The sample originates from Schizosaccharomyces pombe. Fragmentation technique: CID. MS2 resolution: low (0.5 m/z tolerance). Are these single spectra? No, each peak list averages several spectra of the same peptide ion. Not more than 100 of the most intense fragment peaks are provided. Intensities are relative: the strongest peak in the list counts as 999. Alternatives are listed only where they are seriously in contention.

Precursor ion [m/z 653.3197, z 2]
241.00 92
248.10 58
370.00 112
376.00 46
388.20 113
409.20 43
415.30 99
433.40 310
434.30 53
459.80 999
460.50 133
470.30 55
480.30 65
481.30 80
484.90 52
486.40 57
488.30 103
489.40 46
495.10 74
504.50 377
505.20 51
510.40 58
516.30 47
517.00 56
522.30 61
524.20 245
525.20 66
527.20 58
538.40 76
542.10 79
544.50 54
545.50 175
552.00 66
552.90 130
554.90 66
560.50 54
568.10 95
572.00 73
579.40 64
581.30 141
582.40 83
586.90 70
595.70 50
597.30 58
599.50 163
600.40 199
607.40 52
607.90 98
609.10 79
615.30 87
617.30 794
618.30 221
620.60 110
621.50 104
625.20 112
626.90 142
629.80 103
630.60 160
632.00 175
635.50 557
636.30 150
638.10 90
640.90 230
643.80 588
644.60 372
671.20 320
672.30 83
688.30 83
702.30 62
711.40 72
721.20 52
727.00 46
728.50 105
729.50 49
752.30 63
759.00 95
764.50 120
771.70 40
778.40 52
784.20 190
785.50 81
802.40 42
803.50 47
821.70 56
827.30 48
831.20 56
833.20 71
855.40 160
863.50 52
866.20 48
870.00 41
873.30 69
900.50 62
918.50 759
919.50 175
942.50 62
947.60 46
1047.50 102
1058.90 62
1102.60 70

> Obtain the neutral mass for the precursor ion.
Applying (m/z − 1.00728) × 2 yields 1304.625 Da.

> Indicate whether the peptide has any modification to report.
No reportable modification.

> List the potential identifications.
  EEEPGFLAGQTK [99%]

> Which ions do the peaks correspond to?
241.00: b2-H2O+ | 248.10: y2+ | 388.20: b3+ | 415.30: y4-H2O+ | 433.40: y4+ | 434.30: y4+ iso1 | 459.80: y9++ | 486.40: y5-H2O+ | 504.50: y5+ | 524.20: b5-H2O+ | 525.20: b5-H2O+ iso1 | 599.50: y6-H2O+ | 600.40: y6-NH3+ | 617.30: y6+ | 618.30: y6+ iso1 | 671.20: b6-H2O+ | 672.30: b6-H2O+ iso1 | 764.50: y7+ | 802.40: b7+ | 803.50: y8-H2O+ | 855.40: b8-H2O+ | 900.50: y9-H2O+ | 918.50: y9+ | 919.50: y9+ iso1 | 1047.50: y10+